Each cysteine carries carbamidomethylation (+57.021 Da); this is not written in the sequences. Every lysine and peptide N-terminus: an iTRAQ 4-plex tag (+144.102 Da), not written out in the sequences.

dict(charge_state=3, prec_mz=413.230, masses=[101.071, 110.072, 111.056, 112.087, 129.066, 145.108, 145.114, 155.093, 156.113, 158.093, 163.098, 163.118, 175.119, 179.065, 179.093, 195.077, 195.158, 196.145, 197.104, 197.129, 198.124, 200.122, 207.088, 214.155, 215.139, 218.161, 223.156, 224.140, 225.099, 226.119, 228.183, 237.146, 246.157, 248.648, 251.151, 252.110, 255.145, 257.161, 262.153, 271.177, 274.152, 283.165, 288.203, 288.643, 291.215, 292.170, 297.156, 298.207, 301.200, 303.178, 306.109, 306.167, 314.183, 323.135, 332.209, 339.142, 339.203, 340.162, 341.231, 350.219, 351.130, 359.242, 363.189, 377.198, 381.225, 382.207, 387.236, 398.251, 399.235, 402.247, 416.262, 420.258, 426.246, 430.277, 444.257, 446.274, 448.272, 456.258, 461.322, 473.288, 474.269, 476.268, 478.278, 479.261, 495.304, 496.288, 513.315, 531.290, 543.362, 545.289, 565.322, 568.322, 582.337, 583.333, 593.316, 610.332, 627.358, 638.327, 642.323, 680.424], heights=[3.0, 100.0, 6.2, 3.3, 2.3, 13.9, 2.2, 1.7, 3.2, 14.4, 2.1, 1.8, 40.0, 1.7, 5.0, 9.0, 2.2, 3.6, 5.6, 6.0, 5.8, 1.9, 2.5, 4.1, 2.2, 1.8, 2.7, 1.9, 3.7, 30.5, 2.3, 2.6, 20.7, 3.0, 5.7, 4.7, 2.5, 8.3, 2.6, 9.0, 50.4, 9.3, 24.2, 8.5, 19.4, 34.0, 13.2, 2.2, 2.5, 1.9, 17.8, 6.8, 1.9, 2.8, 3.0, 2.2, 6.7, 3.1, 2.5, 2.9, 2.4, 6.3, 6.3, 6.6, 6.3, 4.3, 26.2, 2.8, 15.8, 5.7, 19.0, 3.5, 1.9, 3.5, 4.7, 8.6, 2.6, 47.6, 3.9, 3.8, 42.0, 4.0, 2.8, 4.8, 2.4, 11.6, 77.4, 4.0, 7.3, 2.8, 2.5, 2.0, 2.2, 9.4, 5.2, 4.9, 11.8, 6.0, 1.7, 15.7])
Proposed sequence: EISHNPQIR (0.99)
Modifications: only the fixed ones | Elemental formula: C50[13C]3H88N17[15N]O16 | Monoisotopic mass: 1236.6697 Da | Intensity explained: 68% | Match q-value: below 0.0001 | Protein match: Outer dynein arm-docking complex subunit 2 (Odad2, B2RY50) | Residues: 513-521 | Protein's organism: Mus musculus | Neutral mass: 1236.668 Da | Order not fixed by the main ion series: none
Peak assignments: immonium Q at 101.071; immonium H at 110.072; immonium R-NH3 at 112.087; tag ion at 145.108; y1-NH3+ at 158.093; y1+ at 175.119; int(SH-CO) at 197.104; int(PQ-CO) at 198.124; y3-NH3++ at 200.122; int(SH-H2O) at 207.088; int(SH) at 225.099; int(PQ) at 226.119; a1+ at 246.157; y4-NH3++ at 248.648; int(HN) at 252.110; y4++ at 257.161; y2-NH3+ at 271.177; b1+ at 274.152; y2+ at 288.203; b4++ at 306.167; y5++ at 314.183; int(SHN) at 339.142; int(PQI) at 339.203; int(NPQ) at 340.162; a2+ at 359.242; b5++ at 363.189; b2+ at 387.236; y3-H2O+ at 398.251; y3-NH3+ at 399.235; y3+ at 416.262; a3+ at 446.274; b3-H2O+ at 456.258; b3+ at 474.269; y4-H2O+ at 495.304; y4-NH3+ at 496.288; y4+ at 513.315; b4-H2O+ at 593.316; y5-NH3+ at 610.332; y5+ at 627.358

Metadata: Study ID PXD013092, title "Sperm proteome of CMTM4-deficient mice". Organism: Mus musculus. Recorded for this sample: material: sperm; itraq mix: Cmtm4 knockout and wild type. Proteins were cut into peptides with trypsin. Acquisition was done on Q Exactive.